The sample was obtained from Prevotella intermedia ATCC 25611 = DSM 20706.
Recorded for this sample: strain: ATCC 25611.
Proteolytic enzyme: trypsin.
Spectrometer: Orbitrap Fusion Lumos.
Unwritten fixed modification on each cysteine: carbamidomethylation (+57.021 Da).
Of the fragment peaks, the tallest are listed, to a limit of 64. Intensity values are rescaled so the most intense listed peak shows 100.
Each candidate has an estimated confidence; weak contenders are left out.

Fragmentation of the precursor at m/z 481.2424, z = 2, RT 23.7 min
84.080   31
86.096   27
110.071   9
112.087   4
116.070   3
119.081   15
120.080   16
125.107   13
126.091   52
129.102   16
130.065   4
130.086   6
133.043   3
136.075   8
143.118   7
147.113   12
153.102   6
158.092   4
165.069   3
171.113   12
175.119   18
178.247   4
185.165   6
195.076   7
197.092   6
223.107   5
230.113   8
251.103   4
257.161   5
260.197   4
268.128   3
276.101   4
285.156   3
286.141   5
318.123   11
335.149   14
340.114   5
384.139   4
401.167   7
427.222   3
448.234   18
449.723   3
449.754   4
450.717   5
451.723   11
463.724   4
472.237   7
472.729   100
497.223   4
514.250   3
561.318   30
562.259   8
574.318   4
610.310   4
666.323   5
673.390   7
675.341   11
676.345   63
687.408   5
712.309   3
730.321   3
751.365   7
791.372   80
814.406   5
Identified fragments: 175.119 is y1 +R | 335.149 is y2 +C | 448.234 is y3 +I | 561.318 is y4 +L | 676.345 is y5 +D | 791.372 is y6 +D | 171.113 is b1 +[Acetyl]-K | 286.141 is b2 +D | 401.167 is b3 +D | 514.250 is b4 +L | 158.092 is y1-NH3 | 318.123 is y2-NH3 | 268.128 is b2-H2O | 384.139 is b3-NH3 | 497.223 is b4-NH3 | 610.310 is b5-NH3 | 143.118 is a1 | 472.237 is prec-H2O++ | 472.729 is prec-NH3++ | 84.080 is K-NH3 immonium | 86.096 is L/I immonium | 112.087 is R-NH3 immonium | 133.043 is C(cam) immonium
What it could be:
  [Acetyl]-KDDLICR	90%
Modifications: acetylation on the N-terminus | Formula: C39H68N12O14S | Theoretical neutral mass: 960.4699 Da | Precursor error: +0.4 ppm | Explained intensity: 60% | Organism: Prevotella intermedia | Measured neutral mass: 960.470 Da | Residues the ladder does not order: none